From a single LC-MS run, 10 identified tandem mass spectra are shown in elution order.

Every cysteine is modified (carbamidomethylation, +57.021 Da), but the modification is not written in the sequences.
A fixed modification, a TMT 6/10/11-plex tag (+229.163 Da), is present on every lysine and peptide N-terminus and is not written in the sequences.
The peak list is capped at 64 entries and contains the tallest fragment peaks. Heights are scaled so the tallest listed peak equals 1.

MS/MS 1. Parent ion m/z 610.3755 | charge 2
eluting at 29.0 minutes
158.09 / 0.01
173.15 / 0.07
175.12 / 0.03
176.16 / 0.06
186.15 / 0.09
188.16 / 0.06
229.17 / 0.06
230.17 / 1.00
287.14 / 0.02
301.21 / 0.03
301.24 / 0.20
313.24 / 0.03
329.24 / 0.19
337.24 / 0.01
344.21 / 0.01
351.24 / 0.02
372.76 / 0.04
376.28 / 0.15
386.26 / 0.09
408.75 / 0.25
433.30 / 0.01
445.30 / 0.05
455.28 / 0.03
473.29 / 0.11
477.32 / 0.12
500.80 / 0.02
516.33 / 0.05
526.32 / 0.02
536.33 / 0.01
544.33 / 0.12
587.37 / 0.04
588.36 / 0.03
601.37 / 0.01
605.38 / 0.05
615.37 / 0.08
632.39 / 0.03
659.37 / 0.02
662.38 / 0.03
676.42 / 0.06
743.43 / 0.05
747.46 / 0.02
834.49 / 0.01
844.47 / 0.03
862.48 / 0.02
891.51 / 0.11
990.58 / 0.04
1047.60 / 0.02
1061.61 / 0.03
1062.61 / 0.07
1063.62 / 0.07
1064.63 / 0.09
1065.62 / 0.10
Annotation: 230.17 (whole tag), 287.14 (GSAA internal), 301.24 (a_1), 329.24 (b_1), 376.28 (y_1), 386.26 (b_2), 445.30 (a_3), 455.28 (b_3-H2O), 473.29 (b_3), 477.32 (y_2), 516.33 (a_4), 526.32 (b_4-H2O), 544.33 (b_4), 587.37 (y_3-H2O), 588.36 (y_3-NH3), 601.37 (prec-H2O++), 605.38 (y_3), 615.37 (b_5), 676.42 (y_4), 743.43 (b_6), 747.46 (y_5), 834.49 (y_6), 844.47 (b_7), 891.51 (y_7)
Candidates:
#1 VGSAAQTK, very high

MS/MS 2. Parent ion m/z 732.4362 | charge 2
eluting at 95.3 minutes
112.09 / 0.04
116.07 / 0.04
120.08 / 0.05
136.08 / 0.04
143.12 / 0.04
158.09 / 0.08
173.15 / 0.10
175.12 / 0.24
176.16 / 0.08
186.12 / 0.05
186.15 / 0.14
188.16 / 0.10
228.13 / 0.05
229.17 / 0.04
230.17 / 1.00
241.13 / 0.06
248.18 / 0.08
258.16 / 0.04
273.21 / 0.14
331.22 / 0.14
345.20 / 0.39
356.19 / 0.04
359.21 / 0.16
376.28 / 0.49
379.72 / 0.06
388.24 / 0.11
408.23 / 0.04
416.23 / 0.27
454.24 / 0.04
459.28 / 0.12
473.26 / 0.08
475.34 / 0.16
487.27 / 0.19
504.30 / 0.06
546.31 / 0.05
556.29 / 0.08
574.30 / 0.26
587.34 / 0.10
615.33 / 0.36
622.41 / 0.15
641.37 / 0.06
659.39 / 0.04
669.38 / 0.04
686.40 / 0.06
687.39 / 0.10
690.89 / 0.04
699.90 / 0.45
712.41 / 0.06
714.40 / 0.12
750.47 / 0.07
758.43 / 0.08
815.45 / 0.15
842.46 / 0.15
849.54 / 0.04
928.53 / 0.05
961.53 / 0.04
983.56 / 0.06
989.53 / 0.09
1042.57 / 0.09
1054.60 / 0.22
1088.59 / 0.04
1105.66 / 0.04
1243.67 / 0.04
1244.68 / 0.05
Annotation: 120.08 (imm F), 230.17 (whole tag), 331.22 (a_1), 356.19 (QVQ internal), 359.21 (b_1), 376.28 (y_1), 388.24 (a_2), 416.23 (b_2), 459.28 (a_3), 475.34 (y_2), 487.27 (b_3), 587.34 (a_4), 615.33 (b_4), 622.41 (y_3), 686.40 (a_5), 714.40 (b_5), 750.47 (y_4), 842.46 (b_6), 849.54 (y_5), 961.53 (a_7), 989.53 (b_7), 1088.59 (b_8), 1105.66 (y_8)
Candidates:
#1 EGAQVQFVK, very high

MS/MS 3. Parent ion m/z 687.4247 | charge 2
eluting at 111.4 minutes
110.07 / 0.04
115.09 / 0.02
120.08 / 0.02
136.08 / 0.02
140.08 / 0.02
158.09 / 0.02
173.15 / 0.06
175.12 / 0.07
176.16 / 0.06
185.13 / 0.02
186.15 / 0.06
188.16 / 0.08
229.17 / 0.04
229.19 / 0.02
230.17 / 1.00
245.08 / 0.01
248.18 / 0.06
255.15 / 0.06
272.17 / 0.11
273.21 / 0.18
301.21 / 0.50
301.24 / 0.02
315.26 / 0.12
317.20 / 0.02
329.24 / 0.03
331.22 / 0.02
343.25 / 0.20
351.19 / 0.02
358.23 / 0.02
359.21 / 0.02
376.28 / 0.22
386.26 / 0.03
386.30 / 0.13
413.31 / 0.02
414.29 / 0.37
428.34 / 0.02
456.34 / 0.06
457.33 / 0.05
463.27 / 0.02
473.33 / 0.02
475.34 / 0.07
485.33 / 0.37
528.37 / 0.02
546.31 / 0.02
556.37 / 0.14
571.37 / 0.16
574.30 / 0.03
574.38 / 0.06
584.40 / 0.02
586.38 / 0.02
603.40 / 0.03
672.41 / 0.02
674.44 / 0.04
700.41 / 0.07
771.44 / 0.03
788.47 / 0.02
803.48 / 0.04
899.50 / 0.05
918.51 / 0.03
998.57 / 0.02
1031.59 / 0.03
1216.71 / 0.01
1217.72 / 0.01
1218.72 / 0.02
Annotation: 230.17 (whole tag), 315.26 (a_1), 343.25 (b_1), 376.28 (y_1), 428.34 (a_2), 456.34 (b_2), 457.33 (y_2-H2O), 475.34 (y_2), 571.37 (b_3), 586.38 (y_3-NH3), 603.40 (y_3), 672.41 (a_4), 674.44 (y_4), 700.41 (b_4), 771.44 (b_5), 803.48 (y_5), 899.50 (b_6), 918.51 (y_6), 998.57 (b_7), 1031.59 (y_7)
Candidates:
#1 LIDEAQVK, very high

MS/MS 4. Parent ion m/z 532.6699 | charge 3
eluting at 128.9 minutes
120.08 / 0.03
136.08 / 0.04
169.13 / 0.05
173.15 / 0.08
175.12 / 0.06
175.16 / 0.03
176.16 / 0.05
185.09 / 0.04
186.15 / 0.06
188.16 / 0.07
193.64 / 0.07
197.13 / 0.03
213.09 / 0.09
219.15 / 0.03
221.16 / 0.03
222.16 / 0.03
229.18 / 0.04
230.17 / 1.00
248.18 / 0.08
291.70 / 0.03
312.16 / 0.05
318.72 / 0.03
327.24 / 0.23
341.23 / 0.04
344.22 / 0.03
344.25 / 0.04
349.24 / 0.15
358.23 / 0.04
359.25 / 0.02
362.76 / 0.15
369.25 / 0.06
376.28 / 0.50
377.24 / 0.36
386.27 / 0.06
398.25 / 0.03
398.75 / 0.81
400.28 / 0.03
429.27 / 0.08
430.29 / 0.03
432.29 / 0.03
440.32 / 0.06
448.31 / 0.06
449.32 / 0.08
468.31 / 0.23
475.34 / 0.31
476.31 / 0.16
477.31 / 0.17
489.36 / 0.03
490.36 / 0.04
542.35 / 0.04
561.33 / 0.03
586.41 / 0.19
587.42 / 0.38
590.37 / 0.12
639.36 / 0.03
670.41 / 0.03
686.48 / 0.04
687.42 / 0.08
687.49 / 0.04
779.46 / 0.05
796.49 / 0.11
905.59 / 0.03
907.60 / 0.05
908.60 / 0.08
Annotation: 193.64 (b_1++), 230.17 (whole tag), 291.70 (b_3++), 312.16 (PVD internal), 341.23 (b_4++), 344.22 (y_4++), 359.25 (y_1-NH3), 376.28 (y_1), 386.27 (b_1), 398.75 (b_5++), 468.31 (b_2-NH3), 475.34 (y_2), 561.33 (b_8++), 590.37 (y_3), 687.42 (y_4), 779.46 (b_5-NH3), 796.49 (b_5)
Candidates:
#1 RVPVDLPDVK, very high

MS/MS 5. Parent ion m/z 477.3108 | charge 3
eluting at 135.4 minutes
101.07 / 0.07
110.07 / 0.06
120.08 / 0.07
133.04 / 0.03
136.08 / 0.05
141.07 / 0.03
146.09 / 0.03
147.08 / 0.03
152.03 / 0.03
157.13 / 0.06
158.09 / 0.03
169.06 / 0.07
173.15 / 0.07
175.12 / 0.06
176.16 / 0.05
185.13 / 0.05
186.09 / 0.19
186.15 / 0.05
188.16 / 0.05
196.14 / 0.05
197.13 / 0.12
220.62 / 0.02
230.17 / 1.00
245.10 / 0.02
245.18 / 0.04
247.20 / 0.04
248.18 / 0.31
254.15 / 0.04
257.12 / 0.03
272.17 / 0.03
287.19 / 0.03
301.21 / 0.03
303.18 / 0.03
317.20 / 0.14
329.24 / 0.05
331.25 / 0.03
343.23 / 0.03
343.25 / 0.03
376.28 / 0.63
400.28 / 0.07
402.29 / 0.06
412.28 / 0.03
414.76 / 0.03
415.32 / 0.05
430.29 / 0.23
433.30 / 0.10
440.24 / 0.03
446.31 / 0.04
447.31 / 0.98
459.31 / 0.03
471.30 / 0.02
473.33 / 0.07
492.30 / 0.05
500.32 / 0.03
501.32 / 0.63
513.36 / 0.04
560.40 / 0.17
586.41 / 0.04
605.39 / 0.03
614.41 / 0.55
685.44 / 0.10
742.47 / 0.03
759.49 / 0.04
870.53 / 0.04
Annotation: 101.07 (imm Q), 157.13 (LA-CO internal), 158.09 (GQ-CO internal), 185.13 (LA internal), 186.09 (GQ internal), 230.17 (whole tag), 257.12 (AGQ internal), 317.20 (b_1), 376.28 (y_1), 402.29 (a_2), 412.28 (b_2-H2O), 430.29 (b_2), 447.31 (y_2), 473.33 (a_3), 501.32 (b_3), 560.40 (y_3), 586.41 (a_4), 614.41 (b_4), 685.44 (b_5), 742.47 (b_6), 870.53 (b_7)
Candidates:
#1 SLALAGQIAK, very high

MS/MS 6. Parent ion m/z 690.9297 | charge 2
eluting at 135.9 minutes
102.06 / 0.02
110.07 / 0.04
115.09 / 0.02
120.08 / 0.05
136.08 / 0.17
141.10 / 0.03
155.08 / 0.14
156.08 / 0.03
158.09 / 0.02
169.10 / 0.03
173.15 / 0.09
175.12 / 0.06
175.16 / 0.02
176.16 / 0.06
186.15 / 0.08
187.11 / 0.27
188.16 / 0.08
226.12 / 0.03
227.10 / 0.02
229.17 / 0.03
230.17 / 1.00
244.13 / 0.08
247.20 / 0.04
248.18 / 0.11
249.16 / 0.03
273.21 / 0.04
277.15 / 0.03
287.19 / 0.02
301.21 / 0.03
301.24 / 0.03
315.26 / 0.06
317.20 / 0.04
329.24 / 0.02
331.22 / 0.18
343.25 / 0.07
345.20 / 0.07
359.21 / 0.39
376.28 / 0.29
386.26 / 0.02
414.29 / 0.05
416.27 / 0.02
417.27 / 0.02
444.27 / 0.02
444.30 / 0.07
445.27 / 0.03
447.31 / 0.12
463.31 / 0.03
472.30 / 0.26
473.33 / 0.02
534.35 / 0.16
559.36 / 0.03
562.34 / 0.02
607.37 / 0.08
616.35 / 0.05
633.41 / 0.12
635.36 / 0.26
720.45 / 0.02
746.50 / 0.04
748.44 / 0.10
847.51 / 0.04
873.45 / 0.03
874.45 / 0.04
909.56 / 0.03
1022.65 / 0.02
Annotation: 102.06 (imm E), 136.08 (imm Y), 169.10 (VS-H2O internal), 187.11 (VS internal), 230.17 (whole tag), 249.16 (LY-CO internal), 277.15 (LY internal), 331.22 (a_1), 359.21 (b_1), 376.28 (y_1), 444.30 (a_2), 447.31 (y_2), 472.30 (b_2), 534.35 (y_3), 607.37 (a_3), 633.41 (y_4), 635.36 (b_3), 720.45 (a_4), 746.50 (y_5), 748.44 (b_4), 847.51 (b_5), 909.56 (y_6), 1022.65 (y_7)
Candidates:
#1 ELYIVSAK, very high

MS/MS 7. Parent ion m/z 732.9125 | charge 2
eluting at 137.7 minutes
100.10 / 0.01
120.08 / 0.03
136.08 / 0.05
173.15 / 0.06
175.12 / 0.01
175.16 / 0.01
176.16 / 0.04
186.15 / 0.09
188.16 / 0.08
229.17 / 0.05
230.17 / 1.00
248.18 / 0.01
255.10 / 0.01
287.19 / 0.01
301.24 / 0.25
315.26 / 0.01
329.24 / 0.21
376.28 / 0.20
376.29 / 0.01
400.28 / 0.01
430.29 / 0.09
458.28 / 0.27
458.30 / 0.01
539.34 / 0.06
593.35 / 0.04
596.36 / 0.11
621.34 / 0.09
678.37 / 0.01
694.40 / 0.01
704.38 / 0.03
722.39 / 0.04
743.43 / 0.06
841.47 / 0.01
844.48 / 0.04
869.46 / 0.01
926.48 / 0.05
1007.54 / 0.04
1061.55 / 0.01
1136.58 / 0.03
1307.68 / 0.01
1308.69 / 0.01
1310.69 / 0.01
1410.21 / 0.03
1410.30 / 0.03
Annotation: 120.08 (imm F), 136.08 (imm Y), 230.17 (whole tag), 301.24 (a_1), 329.24 (b_1), 376.28 (y_1), 430.29 (a_2), 458.28 (b_2), 539.34 (y_2), 593.35 (a_3), 596.36 (y_3), 621.34 (b_3), 694.40 (a_4), 704.38 (b_4-H2O), 722.39 (b_4), 743.43 (y_4), 841.47 (a_5), 844.48 (y_5), 869.46 (b_5), 926.48 (b_6), 1007.54 (y_6), 1136.58 (y_7)
Candidates:
#1 VEYTFGYK, very high

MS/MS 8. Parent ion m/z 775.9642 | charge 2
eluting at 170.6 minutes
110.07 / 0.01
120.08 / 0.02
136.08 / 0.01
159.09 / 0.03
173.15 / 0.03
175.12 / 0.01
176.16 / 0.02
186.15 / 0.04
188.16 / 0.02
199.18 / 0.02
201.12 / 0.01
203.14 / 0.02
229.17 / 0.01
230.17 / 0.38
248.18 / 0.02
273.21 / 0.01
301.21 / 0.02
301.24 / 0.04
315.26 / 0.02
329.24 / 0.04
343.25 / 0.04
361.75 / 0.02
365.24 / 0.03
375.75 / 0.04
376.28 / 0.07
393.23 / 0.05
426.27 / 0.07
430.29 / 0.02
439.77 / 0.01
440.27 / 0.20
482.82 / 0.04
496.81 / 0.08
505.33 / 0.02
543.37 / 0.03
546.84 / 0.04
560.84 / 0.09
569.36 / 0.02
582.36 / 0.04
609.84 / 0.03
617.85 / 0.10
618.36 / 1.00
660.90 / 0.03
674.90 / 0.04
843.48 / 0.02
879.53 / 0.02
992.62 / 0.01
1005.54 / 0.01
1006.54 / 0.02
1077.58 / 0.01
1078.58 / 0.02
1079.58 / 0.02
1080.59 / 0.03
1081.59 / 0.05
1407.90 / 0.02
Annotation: 120.08 (imm F), 230.17 (whole tag), 301.24 (a_1), 329.24 (b_1), 376.28 (y_1), 430.29 (b_2), 543.37 (b_3), 1005.54 (b_7)
Candidates:
#1 VTLGEFEAVK, high

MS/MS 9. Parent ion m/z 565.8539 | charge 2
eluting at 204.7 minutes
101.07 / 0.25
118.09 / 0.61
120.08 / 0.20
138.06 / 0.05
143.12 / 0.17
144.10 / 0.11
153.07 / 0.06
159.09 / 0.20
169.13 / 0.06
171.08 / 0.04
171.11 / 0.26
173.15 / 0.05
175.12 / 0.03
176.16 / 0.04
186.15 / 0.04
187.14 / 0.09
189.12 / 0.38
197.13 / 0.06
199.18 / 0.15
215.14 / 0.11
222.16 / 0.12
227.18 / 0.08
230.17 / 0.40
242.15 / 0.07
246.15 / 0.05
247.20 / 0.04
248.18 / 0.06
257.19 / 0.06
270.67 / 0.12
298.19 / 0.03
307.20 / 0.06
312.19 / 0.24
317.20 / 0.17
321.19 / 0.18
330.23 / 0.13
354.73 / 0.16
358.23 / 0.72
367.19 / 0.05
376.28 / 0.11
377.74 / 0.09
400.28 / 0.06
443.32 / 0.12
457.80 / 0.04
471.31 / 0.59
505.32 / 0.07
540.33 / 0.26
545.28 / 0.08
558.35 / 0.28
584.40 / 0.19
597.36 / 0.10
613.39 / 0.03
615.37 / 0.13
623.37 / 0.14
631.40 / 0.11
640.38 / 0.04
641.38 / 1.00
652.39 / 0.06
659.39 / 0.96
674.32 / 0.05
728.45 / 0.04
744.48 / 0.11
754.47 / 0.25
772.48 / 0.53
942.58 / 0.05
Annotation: 101.07 (imm Q), 118.09 (y_1), 171.11 (y_2-H2O), 187.14 (TL-CO internal), 189.12 (y_2), 197.13 (TL-H2O internal), 199.18 (LL-CO internal), 215.14 (TL internal), 227.18 (LL internal), 230.17 (whole tag), 242.15 (LGA internal), 246.15 (y_3), 330.23 (a_1), 358.23 (b_1), 443.32 (a_2), 471.31 (b_2), 540.33 (b_3-H2O), 558.35 (b_3), 631.40 (a_4), 641.38 (b_4-H2O), 659.39 (b_4), 744.48 (a_5), 754.47 (b_5-H2O), 772.48 (b_5), 942.58 (b_7)
Candidates:
#1 QISTLLGAV, very high

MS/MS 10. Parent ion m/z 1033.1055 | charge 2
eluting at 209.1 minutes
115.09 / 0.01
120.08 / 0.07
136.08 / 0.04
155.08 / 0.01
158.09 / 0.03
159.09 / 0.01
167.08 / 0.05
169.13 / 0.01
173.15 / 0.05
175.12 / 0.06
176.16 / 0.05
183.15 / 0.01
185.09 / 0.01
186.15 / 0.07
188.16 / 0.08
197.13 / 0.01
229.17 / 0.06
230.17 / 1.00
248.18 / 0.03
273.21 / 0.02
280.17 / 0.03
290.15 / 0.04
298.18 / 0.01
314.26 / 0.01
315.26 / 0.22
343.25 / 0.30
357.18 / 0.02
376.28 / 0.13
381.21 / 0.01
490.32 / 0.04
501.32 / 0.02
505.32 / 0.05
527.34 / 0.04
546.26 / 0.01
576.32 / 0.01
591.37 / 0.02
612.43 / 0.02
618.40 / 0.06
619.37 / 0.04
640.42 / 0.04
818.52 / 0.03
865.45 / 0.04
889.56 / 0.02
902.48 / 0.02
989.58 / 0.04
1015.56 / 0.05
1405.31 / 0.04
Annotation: 136.08 (imm Y), 230.17 (whole tag), 280.17 (PSL-H2O internal), 298.18 (PSL internal), 315.26 (a_1), 343.25 (b_1), 376.28 (y_1), 505.32 (y_2), 527.34 (b_3), 612.43 (a_4), 618.40 (y_3), 640.42 (b_4), 818.52 (y_5), 889.56 (y_6)
Candidates:
#1 LPSLTAGSGYASLLEK, very high

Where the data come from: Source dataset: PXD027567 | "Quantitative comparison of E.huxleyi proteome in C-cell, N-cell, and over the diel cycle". Biological source: Emiliania huxleyi. Cleaved with trypsin. How were the spectra acquired? On Q Exactive HF, using HCD.